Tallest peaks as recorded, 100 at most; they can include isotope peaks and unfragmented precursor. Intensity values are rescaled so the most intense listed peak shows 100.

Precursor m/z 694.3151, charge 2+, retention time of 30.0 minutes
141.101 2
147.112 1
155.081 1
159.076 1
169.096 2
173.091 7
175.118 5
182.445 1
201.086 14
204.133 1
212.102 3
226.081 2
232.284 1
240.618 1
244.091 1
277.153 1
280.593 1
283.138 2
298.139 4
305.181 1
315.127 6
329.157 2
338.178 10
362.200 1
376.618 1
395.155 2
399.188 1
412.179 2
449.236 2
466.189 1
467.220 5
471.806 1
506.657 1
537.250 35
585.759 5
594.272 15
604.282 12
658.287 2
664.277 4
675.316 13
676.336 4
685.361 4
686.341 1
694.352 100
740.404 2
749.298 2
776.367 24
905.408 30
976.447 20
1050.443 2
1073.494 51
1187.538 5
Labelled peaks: y1 +R 175.118 | y2 +Y 338.178 | y3 +E 467.220 | y4 +H 604.282 | y5 +A 675.316 | y6 +T 776.367 | y7 +E 905.408 | y8 +A 976.447 | y9 +P 1073.494 | y9(2+) 537.250 | y10 +N 1187.538 | y10(2+) 594.272 | b2 +AE 201.086 | b3 +N 315.127 | b4 +P 412.179 | b10 1050.443 | y5-17 658.287 | y10-17(2+) 585.759 | b4-17 395.155 | b5-17 466.189 | a2 173.091 | PA-28 internal 141.101 | PA internal 169.096 | NP internal 212.102 | EN-18 internal 226.081 | EN internal 244.091 | NPA internal 283.138 | PAE internal 298.139 | PAET internal 399.188
Putative IDs:
1) AENPAETAHEYR | confident
PTMs: none
Elemental formula: C58H86N18O22
Observed mass: 1386.616 Da
Order not shown by the fragments: A1-E2
Likely co-fragmented peptide: GRDVIAQAQSGTGK, charge 2, m/z 694.37; its peaks: y1 147.112 | y2 204.133 | y3 305.181 | b3 329.157 | y4 362.200 | b7 740.404

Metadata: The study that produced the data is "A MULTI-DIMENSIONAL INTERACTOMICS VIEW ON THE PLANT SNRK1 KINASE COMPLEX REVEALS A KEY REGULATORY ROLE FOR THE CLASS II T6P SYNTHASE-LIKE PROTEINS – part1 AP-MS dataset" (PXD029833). Sample from Arabidopsis thaliana. Proteolysis: trypsin.